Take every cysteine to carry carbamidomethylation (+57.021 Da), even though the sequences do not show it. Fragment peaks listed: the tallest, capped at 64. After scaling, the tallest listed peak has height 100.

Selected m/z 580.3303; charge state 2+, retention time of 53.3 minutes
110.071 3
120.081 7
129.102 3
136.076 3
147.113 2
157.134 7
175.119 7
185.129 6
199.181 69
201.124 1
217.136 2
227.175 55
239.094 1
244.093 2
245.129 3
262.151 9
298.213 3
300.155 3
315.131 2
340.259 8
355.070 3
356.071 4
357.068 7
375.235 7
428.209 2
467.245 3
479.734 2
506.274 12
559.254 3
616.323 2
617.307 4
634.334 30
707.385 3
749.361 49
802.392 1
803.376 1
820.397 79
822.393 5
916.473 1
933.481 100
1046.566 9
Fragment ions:
| m/z | ion |
|---|---|
| 157.134 | internal-LA-CO |
| 175.119 | y_1 |
| 185.129 | internal-LA |
| 199.181 | a_2 |
| 201.124 | internal-IS |
| 227.175 | b_2 |
| 244.093 | internal-DQ |
| 262.151 | y_2 |
| 298.213 | internal-LLA |
| 300.155 | internal-LAD |
| 315.131 | internal-ADQ |
| 340.259 | b_3 |
| 375.235 | y_3 |
| 467.245 | y_8^2 |
| 506.274 | y_4 |
| 616.323 | y_5-H2O |
| 617.307 | y_5-NH3 |
| 634.334 | y_5 |
| 749.361 | y_6 |
| 802.392 | y_7-H2O |
| 803.376 | y_7-NH3 |
| 820.397 | y_7 |
| 933.481 | y_8 |
| 1046.566 | y_9 |
Proposed peptides: {"LLLADQMISR": 0.99}
Mods: none; Precursor mass error: +2.6 ppm; Backbone bonds with an ion: 9 of 9; Residues the ladder does not order: none

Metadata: The specimen is from Homo sapiens. MS/MS fragmentation: HCD.